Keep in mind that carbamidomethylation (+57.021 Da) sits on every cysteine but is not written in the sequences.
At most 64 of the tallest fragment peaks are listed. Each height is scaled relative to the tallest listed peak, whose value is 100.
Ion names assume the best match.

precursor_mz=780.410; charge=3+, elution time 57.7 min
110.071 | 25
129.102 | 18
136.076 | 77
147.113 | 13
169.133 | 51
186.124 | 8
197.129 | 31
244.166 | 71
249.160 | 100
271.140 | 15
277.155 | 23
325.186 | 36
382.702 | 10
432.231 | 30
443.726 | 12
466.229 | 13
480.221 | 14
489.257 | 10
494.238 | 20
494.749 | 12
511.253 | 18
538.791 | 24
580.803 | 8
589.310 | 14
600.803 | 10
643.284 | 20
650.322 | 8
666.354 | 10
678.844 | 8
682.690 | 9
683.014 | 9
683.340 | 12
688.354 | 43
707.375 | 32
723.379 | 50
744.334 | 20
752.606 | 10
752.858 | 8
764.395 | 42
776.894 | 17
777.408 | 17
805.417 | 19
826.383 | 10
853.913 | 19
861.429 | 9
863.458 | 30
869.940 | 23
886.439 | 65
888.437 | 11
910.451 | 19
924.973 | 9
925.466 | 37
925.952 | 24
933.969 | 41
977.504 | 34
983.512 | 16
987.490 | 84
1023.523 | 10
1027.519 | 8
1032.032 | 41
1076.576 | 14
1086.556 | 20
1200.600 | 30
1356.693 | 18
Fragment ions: imm(H) = 110.07, y1-H2O = 129.10, imm(Y) = 136.08, y1 = 147.11, int. PV-CO = 169.13, int. PV = 197.13, y2 = 244.17, a2 = 249.16, int. GVN = 271.14, b2 = 277.16, int. PVQ = 325.19, y8^2 = 443.73, int. PVQQ[Deamidated]G = 511.25, y11^2 = 600.80, y6 = 666.35, y13^2 = 678.84, y20^3 = 688.35, y7 = 723.38, y16^2 = 805.42, y17-NH3^2 = 861.43, y17^2 = 869.94, y8 = 886.44, y18-H2O^2 = 924.97, y18-NH3^2 = 925.47, y18^2 = 933.97, b9 = 983.51, y9 = 987.49, b10-NH3 = 1023.52, y20^2 = 1032.03, y10 = 1086.56, y11 = 1200.60, y13 = 1356.69
Peptide call: YIPVQQ[Deamidated]GPVGVNVTYGGDHIPK, probability 0.90; or YIPVQ[Deamidated]QGPVGVNVTYGGDHIPK, probability 0.05
Localization is not certain.
Elemental formula: C107H163N27O32
Theoretical neutral mass: 2338.1957 Da
Share of listed intensity explained: 66%
Protein's organism: Mus musculus
Measured neutral mass: 2338.208 Da

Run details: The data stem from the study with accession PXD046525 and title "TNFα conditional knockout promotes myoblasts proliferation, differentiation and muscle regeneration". The sample was prepared from Mus musculus. Recorded for this sample: material: primary myoblasts; genotype: floxed control (Tnf flox); time: 2 days differentiation; extract: nuclear protein fraction. Proteins were subjected to digestion with trypsin. Data were collected with HCD fragmentation on Orbitrap Exploris 480.